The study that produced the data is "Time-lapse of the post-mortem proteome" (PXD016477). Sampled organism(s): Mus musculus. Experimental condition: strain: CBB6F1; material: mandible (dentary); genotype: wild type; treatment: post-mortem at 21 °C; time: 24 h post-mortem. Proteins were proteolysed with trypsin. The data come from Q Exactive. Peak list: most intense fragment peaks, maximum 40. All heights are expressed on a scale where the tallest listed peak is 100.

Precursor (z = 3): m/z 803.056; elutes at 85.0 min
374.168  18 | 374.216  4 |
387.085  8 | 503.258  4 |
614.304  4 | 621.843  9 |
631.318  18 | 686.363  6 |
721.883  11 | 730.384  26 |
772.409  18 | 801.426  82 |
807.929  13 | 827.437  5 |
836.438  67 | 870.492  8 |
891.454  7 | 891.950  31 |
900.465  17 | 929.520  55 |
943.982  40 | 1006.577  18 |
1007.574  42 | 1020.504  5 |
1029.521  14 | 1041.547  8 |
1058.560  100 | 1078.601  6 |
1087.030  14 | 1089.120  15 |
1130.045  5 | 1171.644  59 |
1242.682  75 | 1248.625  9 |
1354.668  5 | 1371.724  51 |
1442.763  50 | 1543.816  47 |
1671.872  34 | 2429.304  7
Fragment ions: 374.216 (y3), 503.258 (y4), 621.843 (y11(2+)), 631.318 (y5), 686.363 (y12(2+)), 721.883 (y13(2+)), 730.384 (y6), 772.409 (y14(2+)), 801.426 (y7), 807.929 (y15(2+)), 827.437 (y16-18(2+)), 836.438 (y16(2+)), 891.454 (y17-18(2+)), 891.950 (y17-17(2+)), 900.465 (y17(2+)), 929.520 (y8), 943.982 (y18(2+)), 1020.504 (y20-18(2+)), 1029.521 (y20(2+)), 1058.560 (y9), 1087.030 (y21(2+)), 1171.644 (y10), 1242.682 (y11), 1371.724 (y12), 1442.763 (y13), 1543.816 (y14), 1671.872 (y16)
Proposed peptide: FSDGNSQGATAEAIEKAVQEAQR (confidence 99%)
Chemical formula: C99H159N31O39 | Calculated mass: 2406.1411 Da | Explained intensity: 85% | Cleavages seen: 18 of 22 | Protein's organism: Mus musculus | Peptide ends: one end was not made by the enzyme | Stretches of unproven order: F1-S2, G4-N5, A21-R23